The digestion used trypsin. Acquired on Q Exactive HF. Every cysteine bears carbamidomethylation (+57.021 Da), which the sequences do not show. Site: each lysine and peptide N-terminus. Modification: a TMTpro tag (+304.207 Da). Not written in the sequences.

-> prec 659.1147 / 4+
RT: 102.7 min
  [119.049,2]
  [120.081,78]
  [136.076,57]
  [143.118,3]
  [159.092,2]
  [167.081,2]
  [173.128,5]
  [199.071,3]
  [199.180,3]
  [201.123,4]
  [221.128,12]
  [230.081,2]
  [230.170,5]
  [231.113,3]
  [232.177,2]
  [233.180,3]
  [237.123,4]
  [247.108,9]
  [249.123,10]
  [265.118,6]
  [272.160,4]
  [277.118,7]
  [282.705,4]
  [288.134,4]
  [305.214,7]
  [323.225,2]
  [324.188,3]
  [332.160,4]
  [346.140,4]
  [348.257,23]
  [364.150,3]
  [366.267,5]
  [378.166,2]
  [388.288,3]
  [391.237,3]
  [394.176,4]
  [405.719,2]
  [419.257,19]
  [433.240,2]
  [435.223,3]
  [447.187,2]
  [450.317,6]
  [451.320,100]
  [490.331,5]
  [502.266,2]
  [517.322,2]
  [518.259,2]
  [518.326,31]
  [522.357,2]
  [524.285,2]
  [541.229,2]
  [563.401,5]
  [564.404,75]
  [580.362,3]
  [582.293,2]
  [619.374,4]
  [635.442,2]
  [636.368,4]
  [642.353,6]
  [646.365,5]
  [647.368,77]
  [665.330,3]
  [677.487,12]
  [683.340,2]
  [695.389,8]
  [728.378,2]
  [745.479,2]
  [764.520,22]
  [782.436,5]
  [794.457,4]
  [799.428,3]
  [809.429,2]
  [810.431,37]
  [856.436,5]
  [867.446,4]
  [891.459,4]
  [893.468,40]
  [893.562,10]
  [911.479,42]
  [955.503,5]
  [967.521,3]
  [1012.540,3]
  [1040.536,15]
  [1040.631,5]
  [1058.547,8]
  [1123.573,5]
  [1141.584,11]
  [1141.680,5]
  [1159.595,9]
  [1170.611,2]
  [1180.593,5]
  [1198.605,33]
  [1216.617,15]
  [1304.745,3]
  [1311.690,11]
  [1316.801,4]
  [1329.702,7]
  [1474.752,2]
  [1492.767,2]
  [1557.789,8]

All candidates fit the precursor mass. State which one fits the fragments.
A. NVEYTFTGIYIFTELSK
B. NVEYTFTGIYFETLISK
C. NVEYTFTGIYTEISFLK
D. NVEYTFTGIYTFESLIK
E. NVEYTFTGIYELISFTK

D - NVEYTFTGIYTFESLIK. Matching the b and y ions to the spectrum gives 13 for A, 14 for B, 16 for C, 19 for D and 13 for E.

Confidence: 0.99
Peak assignments: y1 +K = 451.320; y2 +I = 564.404; y2++ = 282.705; y3 +L = 677.487; y4 +S = 764.520; y5 +E = 893.562; y6 +F = 1040.631; y7 +T = 1141.680; y8 +Y = 1304.745; b1 +N = 419.257; b2 +V = 518.326; b3 +E = 647.368; b4 +Y = 810.431; b5 +T = 911.479; b6 +F = 1058.547; b7 +T = 1159.595; b8 +G = 1216.617; b9 +I = 1329.702; b10 +Y = 1492.767; b5-H2O = 893.468; b6-H2O = 1040.536; b7-H2O = 1141.584; b8-H2O = 1198.605; b9-H2O = 1311.690; b10-H2O = 1474.752; a2 = 490.331; a3 = 619.374; a4 = 782.436; int(SL-CO) = 173.128; int(SL) = 201.123; int(TF-CO) = 221.128; int(TF-H2O) = 231.113; int(YT-CO) = 237.123; int(YT-H2O) = 247.108; int(TF) = 249.123; int(YT) = 265.118; int(TGI) = 272.160; int(FE) = 277.118; int(FES-H2O) = 346.140; int(FES) = 364.150; int(TFE) = 378.166; int(TGIY) = 435.223; int(EYTF) = 541.229; imm F = 120.081; imm Y = 136.076; cleaved tag = 305.214